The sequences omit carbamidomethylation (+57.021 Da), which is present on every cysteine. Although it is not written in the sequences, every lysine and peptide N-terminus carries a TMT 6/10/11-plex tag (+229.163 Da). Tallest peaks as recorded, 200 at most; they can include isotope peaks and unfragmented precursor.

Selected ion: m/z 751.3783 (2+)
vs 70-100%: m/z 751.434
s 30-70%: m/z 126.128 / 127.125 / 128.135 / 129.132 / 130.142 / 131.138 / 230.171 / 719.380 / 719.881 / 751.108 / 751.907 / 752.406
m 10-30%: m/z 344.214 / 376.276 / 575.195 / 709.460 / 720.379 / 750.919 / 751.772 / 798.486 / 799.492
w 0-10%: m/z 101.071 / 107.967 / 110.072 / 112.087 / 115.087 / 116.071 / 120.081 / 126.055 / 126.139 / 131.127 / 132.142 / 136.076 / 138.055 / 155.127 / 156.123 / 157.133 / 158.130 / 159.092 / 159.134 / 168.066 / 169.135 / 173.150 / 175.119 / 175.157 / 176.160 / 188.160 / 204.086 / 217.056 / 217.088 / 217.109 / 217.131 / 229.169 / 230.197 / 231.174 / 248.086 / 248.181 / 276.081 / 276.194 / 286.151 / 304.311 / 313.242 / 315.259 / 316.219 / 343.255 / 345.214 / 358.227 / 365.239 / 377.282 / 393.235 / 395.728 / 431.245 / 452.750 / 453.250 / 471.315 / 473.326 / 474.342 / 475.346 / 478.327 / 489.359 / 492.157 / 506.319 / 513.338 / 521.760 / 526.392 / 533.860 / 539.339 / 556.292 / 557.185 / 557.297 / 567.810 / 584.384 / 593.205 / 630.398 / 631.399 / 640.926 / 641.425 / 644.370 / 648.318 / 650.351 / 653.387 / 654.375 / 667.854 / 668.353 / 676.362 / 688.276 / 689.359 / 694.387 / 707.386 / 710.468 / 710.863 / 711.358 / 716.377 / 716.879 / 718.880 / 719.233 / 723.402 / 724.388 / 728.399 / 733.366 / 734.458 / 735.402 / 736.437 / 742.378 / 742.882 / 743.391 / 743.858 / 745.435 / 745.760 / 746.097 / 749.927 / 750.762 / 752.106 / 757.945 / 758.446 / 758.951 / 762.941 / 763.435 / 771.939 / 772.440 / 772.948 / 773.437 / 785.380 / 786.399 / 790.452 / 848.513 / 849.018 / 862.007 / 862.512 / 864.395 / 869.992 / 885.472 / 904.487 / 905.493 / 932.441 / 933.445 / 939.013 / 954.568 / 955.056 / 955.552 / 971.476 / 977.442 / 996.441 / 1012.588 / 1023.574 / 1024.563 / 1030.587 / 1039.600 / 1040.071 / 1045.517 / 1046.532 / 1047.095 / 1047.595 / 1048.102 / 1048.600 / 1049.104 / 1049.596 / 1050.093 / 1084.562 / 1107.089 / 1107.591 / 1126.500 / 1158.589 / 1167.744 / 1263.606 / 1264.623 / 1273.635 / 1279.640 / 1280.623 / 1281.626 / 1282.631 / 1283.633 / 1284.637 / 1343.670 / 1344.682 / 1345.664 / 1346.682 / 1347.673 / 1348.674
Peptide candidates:
1. YIFHNFM[+15.9949]ER, fairly high
Mods: oxidation on M7
Chemical formula: C67[13C]4H101N16[15N]O17S
Theoretical neutral mass: 1500.7387 Da
Explained intensity: 37%
Cleavages seen: 6 of 8
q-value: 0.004
Neutral mass: 1500.742 Da
Ions assigned:
immonium H: 110.072
immonium R-NH3: 112.087
immonium F: 120.081
reporter ion: 126.128
reporter ion: 127.125
reporter ion: 128.135
reporter ion: 129.132
reporter ion: 130.142
reporter ion: 131.138
reporter ion isotope: 132.142
immonium Y: 136.076
y(1): 175.119
cleaved tag: 230.171
cleaved tag isotope: 231.174
y(2)-H2O: 286.151
a(1): 365.239
b(1): 393.235
b(4)++: 395.728
b(5)++: 452.750
b(5)++ isotope: 453.250
a(2): 478.327
b(2): 506.319
b(3): 653.387
p-CH4SO++: 719.380
p-CH4SO++ isotope: 719.881
p-CH4SO++ 2nd isotope: 720.379
p-H2O++: 742.378
p-H2O++ isotope: 742.882
b(4): 790.452
b(5): 904.487
b(5) isotope: 905.493
y(7)-CH4SO: 932.441
y(7)-CH4SO isotope: 933.445
y(7): 996.441
y(8)-CH4SO: 1045.517
Probably co-isolated: NPDTQWITKPVHK, charge 3, m/z 751.11; its peaks: y(1) 376.276, y(2) 513.338, b(3) 556.292, y(4) 709.460, b(6) 971.476, b(7) 1084.562

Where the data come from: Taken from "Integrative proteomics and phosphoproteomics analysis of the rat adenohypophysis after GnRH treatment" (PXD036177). The material is from Rattus norvegicus. Experimental condition: material: adenohypophysis; multiplexed conditions: negative control and GnRH (gonadorelin) treated. The proteins had been digested by trypsin. The fragmentation method was HCD, and the measurements were made on Q Exactive HF.